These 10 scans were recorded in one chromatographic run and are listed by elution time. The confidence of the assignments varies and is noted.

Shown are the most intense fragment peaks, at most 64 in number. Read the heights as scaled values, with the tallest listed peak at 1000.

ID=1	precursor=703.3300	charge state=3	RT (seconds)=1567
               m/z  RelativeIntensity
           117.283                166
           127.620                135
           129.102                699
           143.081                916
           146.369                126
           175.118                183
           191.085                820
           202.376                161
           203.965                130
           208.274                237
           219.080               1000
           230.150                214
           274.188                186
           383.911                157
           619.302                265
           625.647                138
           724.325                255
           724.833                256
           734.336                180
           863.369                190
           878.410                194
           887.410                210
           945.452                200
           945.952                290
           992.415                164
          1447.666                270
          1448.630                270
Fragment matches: y1 = 175.118 | a2 = 191.085 | b2 = 219.080 | TK internal = 230.150 | y2 = 274.188 | y5 = 619.302 | y12++ = 724.325 | y12++ 13C = 724.833 | y6 = 734.336 | y7 = 863.369 | y15-NH3++ = 887.410 | y16++ = 945.452 | y16++ 13C = 945.952 | y8 = 992.415 | y12 = 1447.666
Best match: SMVNTKPEKTEEDSEEVR
Match confidence: 0.90
Backbone bonds with an ion: 8 of 17; Protein match: Hsp90 co-chaperone Cdc37 (CDC37, Q16543); Species: Homo sapiens; Observed mass: 2106.968 Da; Stretches of unproven order: S1-M2, V3-K6, P7-T10, S14-E16

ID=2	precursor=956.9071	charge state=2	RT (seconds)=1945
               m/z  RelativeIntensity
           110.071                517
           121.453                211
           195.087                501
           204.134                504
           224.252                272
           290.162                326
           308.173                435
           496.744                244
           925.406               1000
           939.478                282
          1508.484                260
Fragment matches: immonium H = 110.071 | b2 = 195.087 | y2 = 204.134 | b3-H2O = 290.162 | b3 = 308.173
Best match: HGLYGDNVEEM(ox)DSM(ox)VGK
Match confidence: 0.60
Observed mass: 1911.800 Da

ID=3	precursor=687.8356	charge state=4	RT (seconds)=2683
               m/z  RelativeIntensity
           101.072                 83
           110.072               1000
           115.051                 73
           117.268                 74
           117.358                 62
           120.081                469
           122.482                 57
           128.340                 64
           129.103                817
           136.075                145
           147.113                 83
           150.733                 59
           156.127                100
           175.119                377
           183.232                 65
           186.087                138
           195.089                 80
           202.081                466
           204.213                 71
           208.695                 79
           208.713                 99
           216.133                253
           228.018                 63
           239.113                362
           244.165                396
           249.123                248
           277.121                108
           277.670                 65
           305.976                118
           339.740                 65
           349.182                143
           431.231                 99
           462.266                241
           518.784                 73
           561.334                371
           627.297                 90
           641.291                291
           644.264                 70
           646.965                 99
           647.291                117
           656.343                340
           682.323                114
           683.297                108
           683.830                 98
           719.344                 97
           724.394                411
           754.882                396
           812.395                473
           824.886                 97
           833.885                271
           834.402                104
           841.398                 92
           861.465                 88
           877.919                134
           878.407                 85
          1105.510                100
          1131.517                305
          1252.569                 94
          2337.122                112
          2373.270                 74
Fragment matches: immonium Q = 101.072 | immonium H = 110.072 | immonium F = 120.081 | immonium Y = 136.075 | y1 = 175.119 | QG internal = 186.087 | SK internal = 216.133 | b2 = 239.113 | y3 = 349.182 | y7++ = 431.231 | y4 = 462.266 | y5 = 561.334 | y11-NH3++ = 682.323 | b6 = 683.297 | y12++ = 719.344 | y6 = 724.394 | y14-H2O++ = 824.886 | y14++ = 833.885 | y7 = 861.465
Best match: HTTDLDASKITQGQFDEHYVLSSR
Match confidence: 0.90
Backbone bonds with an ion: 10 of 23; Protein match: Creatine kinase S-type, mitochondrial (CKMT2, P17540); Species: Homo sapiens; Observed mass: 2747.313 Da; Stretches of unproven order: H1-T2, T3-D6, A7-I10, T11-Q12, G13-E17

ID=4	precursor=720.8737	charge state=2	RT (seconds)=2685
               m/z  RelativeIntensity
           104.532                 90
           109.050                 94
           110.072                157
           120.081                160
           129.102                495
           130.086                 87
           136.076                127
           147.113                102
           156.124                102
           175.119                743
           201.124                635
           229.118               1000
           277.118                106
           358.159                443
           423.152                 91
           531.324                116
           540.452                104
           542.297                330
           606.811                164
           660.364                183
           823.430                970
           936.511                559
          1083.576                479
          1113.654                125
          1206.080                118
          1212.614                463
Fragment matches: immonium F = 120.081 | immonium Y = 136.076 | y1 = 175.119 | a2 = 201.124 | b2 = 229.118 | EF internal = 277.118 | b3 = 358.159 | y4 = 531.324 | y8++ = 542.297 | y9++ = 606.811 | y5 = 660.364 | y6 = 823.430 | y7 = 936.511 | y8 = 1083.576 | y9 = 1212.614
Best match: VEEFLYEKLDR
Match confidence: 0.99
Backbone bonds with an ion: 7 of 10; Protein match: Endophilin-B2 (SH3GLB2, Q9NR46); Species: Homo sapiens; Observed mass: 1439.733 Da; Stretches of unproven order: V1-E2, K8-D10

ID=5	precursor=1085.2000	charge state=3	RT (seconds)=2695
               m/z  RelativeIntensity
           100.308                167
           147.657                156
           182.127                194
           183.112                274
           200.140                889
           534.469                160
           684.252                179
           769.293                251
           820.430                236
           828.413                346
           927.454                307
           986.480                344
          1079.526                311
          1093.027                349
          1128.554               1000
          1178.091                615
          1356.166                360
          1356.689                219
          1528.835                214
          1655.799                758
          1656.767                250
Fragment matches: a2 = 200.140 | b8-NH3 = 769.293 | y7 = 820.430 | y14++ = 828.413 | y17++ = 986.480 | precursor-NH3+++ = 1079.526 | y20++ = 1093.027 | y21++ = 1128.554 | y22++ = 1178.091 | y26++ = 1356.166 | y14 = 1655.799
Best match: QVADEGDALVAGGVSQTPSYLSC(cam)KSETEVKK
Match confidence: 0.60
Observed mass: 3252.578 Da

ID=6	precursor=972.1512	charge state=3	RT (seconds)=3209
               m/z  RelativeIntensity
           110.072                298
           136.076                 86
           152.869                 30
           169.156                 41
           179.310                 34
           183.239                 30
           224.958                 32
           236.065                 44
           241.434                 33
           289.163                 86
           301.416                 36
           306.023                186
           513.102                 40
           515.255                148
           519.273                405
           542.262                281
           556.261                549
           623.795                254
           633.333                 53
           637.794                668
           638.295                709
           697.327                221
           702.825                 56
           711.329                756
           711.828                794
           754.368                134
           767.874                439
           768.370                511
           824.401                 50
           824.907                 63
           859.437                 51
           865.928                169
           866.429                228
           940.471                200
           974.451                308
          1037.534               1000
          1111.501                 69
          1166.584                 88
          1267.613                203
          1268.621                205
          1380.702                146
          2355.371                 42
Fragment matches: immonium H = 110.072 | immonium Y = 136.076 | y2 = 289.163 | y4 = 515.255 | y9++ = 519.273 | b9++ = 556.261 | b5 = 633.333 | b10++ = 637.794 | b10++ 13C = 638.295 | b11-NH3++ = 702.825 | b11++ = 711.329 | b11++ 13C = 711.828 | b12++ = 767.874 | b12++ 13C = 768.370 | b13++ = 824.401 | b13++ 13C = 824.907 | b7 = 859.437 | b14-H2O++ = 865.928 | b14-NH3++ = 866.429 | y8 = 940.471 | b8 = 974.451 | y9 = 1037.534 | b9 = 1111.501 | y10 = 1166.584 | y11 = 1267.613 | y11 13C = 1268.621 | y12 = 1380.702
Best match: YLRAEPEDHYFLLTEPPLNTPENR
Match confidence: 0.99
Backbone bonds with an ion: 13 of 23; Protein match: Actin-related protein 3 (ACTR3, P61158); Species: Homo sapiens; Observed mass: 2913.432 Da; Stretches of unproven order: Y1-E5, P6-E7, P17-T20, P21-E22, N23-R24

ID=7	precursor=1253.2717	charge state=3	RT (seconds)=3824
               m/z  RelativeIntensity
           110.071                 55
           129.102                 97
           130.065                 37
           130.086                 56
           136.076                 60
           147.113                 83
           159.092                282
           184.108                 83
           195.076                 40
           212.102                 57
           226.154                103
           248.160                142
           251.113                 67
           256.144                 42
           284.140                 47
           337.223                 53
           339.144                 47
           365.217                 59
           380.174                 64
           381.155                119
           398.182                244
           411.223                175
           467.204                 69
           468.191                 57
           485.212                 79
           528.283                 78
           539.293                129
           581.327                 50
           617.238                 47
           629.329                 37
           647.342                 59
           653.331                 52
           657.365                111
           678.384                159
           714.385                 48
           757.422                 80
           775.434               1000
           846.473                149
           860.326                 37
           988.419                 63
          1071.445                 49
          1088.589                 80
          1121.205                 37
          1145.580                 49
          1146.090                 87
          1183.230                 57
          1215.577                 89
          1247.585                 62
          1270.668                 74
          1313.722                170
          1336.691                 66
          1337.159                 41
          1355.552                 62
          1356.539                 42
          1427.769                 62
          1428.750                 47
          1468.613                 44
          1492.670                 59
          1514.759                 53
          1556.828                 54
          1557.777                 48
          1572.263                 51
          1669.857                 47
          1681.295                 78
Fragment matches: immonium H = 110.071 | y1-H2O = 129.102 | y1-NH3 = 130.086 | immonium Y = 136.076 | y1 = 147.113 | immonium W = 159.092 | a2 = 184.108 | b2-NH3 = 195.076 | b2 = 212.102 | PK internal = 226.154 | y2 = 248.160 | PW-CO internal = 256.144 | PW internal = 284.140 | PPGL internal = 365.217 | b3-H2O = 380.174 | b3-NH3 = 381.155 | b3 = 398.182 | y3 = 411.223 | b4-H2O = 467.204 | b4-NH3 = 468.191 | b4 = 485.212 | PPGLY internal = 528.283 | PKNQA internal = 539.293 | y5 = 581.327 | PWSMD internal = 617.238 | PPGLYT internal = 629.329 | y12++ = 657.365 | y6 = 678.384 | y13++ = 714.385 | y7-H2O = 757.422 | y7 = 775.434 | y8 = 846.473 | b7 = 860.326 | b17++ = 988.419 | y10 = 1088.589 | y21++ = 1145.580 | y21++ 13C = 1146.090 | precursor-NH3+++ = 1247.585 | y23++ = 1270.668 | y12 = 1313.722 | b11 = 1355.552 | y13 = 1427.769 | b12 = 1468.613 | y14 = 1556.828
Best match: NPWSMDENLMHISYEAGILENPKNQAPPGLYTK
Match confidence: 0.99
Backbone bonds with an ion: 19 of 32; Protein match: Argininosuccinate synthase (ASS1, P00966); Species: Homo sapiens; Observed mass: 3756.793 Da; Stretches of unproven order: N1-P2, M5-E7, N8-M10, S13-G17, P22-K23, N24-Q25, G29-L30

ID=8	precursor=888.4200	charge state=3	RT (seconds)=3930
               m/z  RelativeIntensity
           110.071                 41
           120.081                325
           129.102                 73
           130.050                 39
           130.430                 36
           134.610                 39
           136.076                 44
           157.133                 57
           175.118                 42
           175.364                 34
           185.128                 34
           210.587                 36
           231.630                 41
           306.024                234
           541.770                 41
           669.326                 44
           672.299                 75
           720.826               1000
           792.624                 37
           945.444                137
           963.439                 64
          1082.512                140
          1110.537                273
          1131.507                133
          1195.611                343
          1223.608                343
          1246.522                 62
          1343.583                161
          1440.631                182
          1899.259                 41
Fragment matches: immonium F = 120.081 | immonium Y = 136.076 | y1 = 175.118 | y5 = 669.326 | y11++ = 672.299 | y12++ = 720.826 | y7 = 945.444 | b8 = 963.439 | a9 = 1082.512 | b9 = 1110.537 | y9 = 1131.507 | b10 = 1223.608 | y10 = 1246.522 | y11 = 1343.583 | y12 = 1440.631
Best match: FENDRTISFIPPDGEFELMSYR
Match confidence: 0.90
Backbone bonds with an ion: 9 of 21; Protein match: AP-1 complex subunit mu-1 (AP1M1, Q9BXS5); Species: Homo sapiens; Observed mass: 2662.238 Da; Stretches of unproven order: F1-S8, G14-E15, F16-E17, L18-Y21

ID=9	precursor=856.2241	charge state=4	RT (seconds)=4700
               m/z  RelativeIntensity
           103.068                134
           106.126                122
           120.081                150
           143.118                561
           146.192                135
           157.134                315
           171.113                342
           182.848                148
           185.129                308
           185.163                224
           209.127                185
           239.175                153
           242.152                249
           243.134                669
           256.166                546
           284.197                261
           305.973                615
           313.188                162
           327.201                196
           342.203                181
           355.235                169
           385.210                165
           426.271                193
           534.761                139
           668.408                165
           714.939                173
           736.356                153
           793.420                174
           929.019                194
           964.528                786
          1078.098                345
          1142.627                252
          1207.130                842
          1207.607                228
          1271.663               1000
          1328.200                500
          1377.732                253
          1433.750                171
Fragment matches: a2 = 143.118 | AI-CO internal = 157.134 | b2 = 171.113 | AI internal = 185.129 | LE internal = 243.134 | AIA internal = 256.166 | b3 = 284.197 | AIAA internal = 327.201 | LEV internal = 342.203 | b4 = 355.235 | AALE internal = 385.210 | b5 = 426.271 | y16++ = 929.019 | y17++ = 964.528 | y19++ = 1078.098 | y20++ = 1142.627 | y21++ = 1207.130 | y22++ = 1271.663 | y23++ = 1328.200 | y24++ = 1377.732 | y25-NH3++ = 1433.750
Best match: VAIAALEVLEEENLAENADKLGIILRNELMK
Match confidence: 0.90
Backbone bonds with an ion: 12 of 30; Protein match: Ornithine aminotransferase, mitochondrial (OAT, P04181); Species: Homo sapiens; Observed mass: 3420.867 Da; Stretches of unproven order: V1-A2, L6-E7, N13-L14, E16-K31

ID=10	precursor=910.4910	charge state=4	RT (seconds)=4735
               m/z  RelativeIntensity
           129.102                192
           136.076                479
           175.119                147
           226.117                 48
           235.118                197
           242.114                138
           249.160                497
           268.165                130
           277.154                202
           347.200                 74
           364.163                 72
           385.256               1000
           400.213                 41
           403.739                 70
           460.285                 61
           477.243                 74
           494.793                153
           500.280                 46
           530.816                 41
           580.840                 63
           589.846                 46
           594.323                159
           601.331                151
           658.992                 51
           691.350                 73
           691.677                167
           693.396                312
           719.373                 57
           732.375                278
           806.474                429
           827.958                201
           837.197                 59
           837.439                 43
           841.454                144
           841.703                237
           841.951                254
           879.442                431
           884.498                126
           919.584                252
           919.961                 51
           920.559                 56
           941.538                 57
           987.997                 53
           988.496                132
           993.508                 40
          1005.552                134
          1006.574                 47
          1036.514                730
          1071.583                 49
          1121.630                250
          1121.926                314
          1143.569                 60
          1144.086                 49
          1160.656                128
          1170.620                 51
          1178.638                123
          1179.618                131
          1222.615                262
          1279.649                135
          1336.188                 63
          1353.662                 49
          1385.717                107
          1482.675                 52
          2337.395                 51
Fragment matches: immonium Y = 136.076 | y1 = 175.119 | PH internal = 235.118 | a2 = 249.160 | b2 = 277.154 | PHE internal = 364.163 | y3 = 385.256 | LPHE internal = 477.243 | y4 = 500.280 | PPATQV internal = 594.323 | y5 = 601.331 | y16+++ = 658.992 | y17+++ = 691.350 | PHEILE internal = 719.373 | y6 = 732.375 | y30++++ = 841.454 | y30++++ 13C = 841.703 | y30++++ 13C2 = 841.951 | y7 = 879.442 | y16++ = 987.997 | y17++ = 1036.514 | y19++ = 1143.569 | y10 = 1222.615 | y11 = 1353.662
Best match: YLPPATQVVLISATLPHEILEMTNKFMTDPIR
Match confidence: 0.90
Backbone bonds with an ion: 12 of 31; Protein match: Eukaryotic initiation factor 4A-III (EIF4A3, P38919); Species: Homo sapiens; Observed mass: 3637.935 Da; Stretches of unproven order: Y1-L2, P3-A13, T14-L15, H17-E21, T23-K25, P30-I31

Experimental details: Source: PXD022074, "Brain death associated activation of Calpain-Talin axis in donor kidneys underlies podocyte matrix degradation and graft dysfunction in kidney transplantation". Species of origin: Homo sapiens. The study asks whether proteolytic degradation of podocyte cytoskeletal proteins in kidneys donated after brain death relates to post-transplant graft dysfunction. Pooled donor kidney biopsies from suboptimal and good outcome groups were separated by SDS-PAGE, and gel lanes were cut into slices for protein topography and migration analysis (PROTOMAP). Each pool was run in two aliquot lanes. Recorded for this sample: run type: fraction series; material: kidney cortex biopsy, pooled; fraction: gel slice 14. Digestion was done with trypsin. Run on Q Exactive HF.